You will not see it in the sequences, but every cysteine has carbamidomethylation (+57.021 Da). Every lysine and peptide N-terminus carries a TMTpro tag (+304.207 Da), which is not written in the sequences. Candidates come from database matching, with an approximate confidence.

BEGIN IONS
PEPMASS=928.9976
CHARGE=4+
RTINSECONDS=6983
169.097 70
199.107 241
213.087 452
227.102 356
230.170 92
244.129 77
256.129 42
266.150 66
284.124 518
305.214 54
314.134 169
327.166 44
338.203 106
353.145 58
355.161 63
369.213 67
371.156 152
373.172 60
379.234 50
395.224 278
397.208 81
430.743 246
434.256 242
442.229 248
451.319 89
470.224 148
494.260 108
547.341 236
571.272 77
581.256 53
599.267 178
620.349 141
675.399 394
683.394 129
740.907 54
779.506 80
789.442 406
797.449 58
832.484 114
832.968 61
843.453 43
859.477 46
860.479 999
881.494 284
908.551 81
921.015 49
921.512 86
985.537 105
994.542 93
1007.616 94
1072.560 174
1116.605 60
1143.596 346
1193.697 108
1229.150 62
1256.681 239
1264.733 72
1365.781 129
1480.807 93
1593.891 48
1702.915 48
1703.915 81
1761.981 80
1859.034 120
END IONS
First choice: ELQNAPDAIPESGVEPPALDTAWVEATRK - high, 99%
Calculated monoisotopic mass: 3711.9605 Da
Precursor error: +0.2 ppm
Cleavages seen: 21 of 28
Taxon: Homo sapiens
Residues whose order the peaks leave open: P6-D7, P10-V14, A26-R28
Matched peaks: internal AP (169.10), internal PE-CO (199.11), internal PD (213.09), internal PE (227.10), internal SGV (244.13), internal PPA (266.15), internal APD (284.12), intact tag (305.21), internal PES (314.13), internal APDA (355.16), internal PESG (371.16), internal ESGV (373.17), internal PPAL (379.23), internal PDAI (397.21), b1 (434.26), y1 (451.32), internal PESGV (470.22), internal PDAIP (494.26), b2 (547.34), internal PESGVE (599.27), y14+++ (620.35), b3 (675.40), y9++ (683.39), y10++ (740.91), y4 (779.51), b4 (789.44), y11++ (797.45), a5 (832.48), y12++ (832.97), b5-NH3 (843.45), b5 (860.48), y13++ (881.49), y5 (908.55), y14-H2O++ (921.02), y14-NH3++ (921.51), y15-H2O++ (985.54), y15++ (994.54), y6 (1007.62), b7 (1072.56), b8 (1143.60), y7 (1193.70), y20++ (1229.15), b9 (1256.68), y8 (1264.73), y9 (1365.78), y10 (1480.81), y11 (1593.89), y13 (1761.98), y14 (1859.03)

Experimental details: Sample from Homo sapiens. Proteins were proteolysed with trypsin. Instrument and fragmentation method: Orbitrap Exploris 480, HCD.